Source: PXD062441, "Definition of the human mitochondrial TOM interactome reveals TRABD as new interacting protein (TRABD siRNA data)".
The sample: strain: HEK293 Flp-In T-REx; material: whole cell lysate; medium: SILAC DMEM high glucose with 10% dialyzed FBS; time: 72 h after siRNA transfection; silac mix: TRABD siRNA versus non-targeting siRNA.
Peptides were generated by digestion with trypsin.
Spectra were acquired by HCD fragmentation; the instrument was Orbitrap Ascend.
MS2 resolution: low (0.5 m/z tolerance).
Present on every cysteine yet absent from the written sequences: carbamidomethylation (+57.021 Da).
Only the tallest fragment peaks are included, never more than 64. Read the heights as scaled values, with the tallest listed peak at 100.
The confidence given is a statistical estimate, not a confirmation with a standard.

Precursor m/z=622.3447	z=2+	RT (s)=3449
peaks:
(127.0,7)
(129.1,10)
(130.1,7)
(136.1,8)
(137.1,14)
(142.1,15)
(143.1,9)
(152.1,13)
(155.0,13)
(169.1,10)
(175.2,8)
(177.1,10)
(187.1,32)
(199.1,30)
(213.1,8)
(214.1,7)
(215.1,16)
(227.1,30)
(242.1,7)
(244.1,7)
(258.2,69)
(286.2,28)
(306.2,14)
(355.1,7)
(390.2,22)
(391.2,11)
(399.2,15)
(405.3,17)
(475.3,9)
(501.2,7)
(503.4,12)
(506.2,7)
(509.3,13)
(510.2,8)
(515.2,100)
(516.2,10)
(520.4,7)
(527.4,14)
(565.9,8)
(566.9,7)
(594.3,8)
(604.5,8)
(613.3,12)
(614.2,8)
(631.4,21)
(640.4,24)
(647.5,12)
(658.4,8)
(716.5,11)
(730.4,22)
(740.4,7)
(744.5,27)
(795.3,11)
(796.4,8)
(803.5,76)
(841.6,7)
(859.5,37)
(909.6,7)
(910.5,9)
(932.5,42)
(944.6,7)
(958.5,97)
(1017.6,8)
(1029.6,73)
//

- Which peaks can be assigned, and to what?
  155.0 is y1; 286.2 is y2; 399.2 is y3; 527.4 is y4; 640.4 is y5; 803.5 is y6; 932.5 is y7; 1029.6 is y8; 515.2 is y8^2; 565.9 is y9^2; 215.1 is b2; 958.5 is b8; 137.1 is y1-H2O; 509.3 is y4-H2O; 506.2 is y8-H2O^2; 187.1 is a2; 613.3 is precursor-H2O^2; 136.1 is immonium Y

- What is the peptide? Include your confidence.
  LTPEYLQLMK[+8.0142]
Match probability: 99%
Other candidates: none

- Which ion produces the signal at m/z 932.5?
  The peak at m/z 932.5 is the ion y7, which here means the last 7 residues (EYLQLMK), charge 1+.

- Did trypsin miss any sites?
  There are none.

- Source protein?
  Erlin-2 (ERLIN2, O94905), residues 276 to 285.

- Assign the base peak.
  m/z 515.2, ion y8^2, the last 8 residues (PEYLQLMK), charge 2+.